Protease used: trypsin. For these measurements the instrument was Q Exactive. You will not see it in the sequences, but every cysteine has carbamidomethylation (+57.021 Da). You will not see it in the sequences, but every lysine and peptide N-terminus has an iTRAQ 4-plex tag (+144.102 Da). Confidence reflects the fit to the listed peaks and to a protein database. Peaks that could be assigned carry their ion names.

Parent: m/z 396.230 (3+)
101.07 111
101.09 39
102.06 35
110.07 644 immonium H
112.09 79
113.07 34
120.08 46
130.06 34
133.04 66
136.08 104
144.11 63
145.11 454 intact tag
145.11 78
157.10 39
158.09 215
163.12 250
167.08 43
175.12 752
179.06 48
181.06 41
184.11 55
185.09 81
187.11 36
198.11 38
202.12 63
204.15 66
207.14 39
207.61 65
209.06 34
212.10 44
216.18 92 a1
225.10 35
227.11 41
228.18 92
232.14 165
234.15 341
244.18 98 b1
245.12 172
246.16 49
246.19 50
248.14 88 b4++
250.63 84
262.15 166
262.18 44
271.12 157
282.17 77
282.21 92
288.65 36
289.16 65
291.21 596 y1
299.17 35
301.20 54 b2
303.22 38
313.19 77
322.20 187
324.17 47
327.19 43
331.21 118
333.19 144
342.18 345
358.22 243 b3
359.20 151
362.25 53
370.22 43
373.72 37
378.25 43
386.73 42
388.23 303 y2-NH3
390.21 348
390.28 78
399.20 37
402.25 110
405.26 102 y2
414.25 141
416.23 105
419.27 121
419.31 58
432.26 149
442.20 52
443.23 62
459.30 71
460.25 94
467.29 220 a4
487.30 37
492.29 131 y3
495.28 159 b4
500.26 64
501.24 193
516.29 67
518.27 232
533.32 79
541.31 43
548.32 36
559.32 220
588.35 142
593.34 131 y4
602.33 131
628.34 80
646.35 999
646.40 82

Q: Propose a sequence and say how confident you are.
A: VGGHVTSNK
Reliability: 99%

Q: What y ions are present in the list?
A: y1, y2, y3 and y4.

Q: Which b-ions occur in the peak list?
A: b1, b2, b3 and b4.

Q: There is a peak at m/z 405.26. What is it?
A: The annotation at m/z 405.26 is y2, which stands for the last 2 residues (NK), charge 1+.